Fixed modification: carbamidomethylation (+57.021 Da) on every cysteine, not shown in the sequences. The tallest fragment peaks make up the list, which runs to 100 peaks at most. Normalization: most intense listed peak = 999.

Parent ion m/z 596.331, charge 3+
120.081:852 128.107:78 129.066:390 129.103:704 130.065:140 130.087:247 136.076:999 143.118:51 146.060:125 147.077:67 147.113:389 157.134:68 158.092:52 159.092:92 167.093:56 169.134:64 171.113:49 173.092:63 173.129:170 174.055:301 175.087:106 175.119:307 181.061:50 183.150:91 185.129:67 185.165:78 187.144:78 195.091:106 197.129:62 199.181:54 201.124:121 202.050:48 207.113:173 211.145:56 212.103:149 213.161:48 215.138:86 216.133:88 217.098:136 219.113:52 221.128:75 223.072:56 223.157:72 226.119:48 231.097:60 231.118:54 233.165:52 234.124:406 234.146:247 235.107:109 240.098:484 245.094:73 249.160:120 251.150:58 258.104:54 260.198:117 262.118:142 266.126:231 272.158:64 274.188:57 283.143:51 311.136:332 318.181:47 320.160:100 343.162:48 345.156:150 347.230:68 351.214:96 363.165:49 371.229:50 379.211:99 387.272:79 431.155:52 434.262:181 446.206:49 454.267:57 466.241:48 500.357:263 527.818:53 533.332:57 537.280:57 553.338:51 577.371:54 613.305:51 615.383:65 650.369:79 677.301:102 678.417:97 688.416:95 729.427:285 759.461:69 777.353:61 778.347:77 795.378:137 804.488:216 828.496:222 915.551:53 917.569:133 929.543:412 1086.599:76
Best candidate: EQAYIAGHISALVSLSK
Estimated probability: 0.99
Modified residues: none; Formula: C80H131N21O25; Calculated mass: 1785.9625 Da; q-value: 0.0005
Marked peaks:
- 147.113: y1+
- 234.146: y2+
- 347.230: y3+
- 434.262: y4+
- 533.332: y5+
- 804.488: y8+
- 917.569: y9+
- 527.818: y10++
- 129.103: y1-H2O+
- 130.087: y1-NH3+
- 216.133: y2-H2O+
- 240.098: b2-H2O+
- 311.136: b3-H2O+
- 266.126: AGH internal
- 363.165: QAY internal
- 371.229: SALV internal
- 379.211: IAGH internal
- 136.076: imm Y

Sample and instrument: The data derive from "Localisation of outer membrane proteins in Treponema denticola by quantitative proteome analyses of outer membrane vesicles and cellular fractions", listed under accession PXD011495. Sample origin: Treponema denticola ATCC 35405. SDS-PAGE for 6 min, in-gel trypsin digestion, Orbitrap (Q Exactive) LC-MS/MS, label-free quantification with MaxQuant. Conditions of this sample: strain: ATCC 35405. The proteins underwent trypsin digestion. Acquired on Q Exactive with HCD.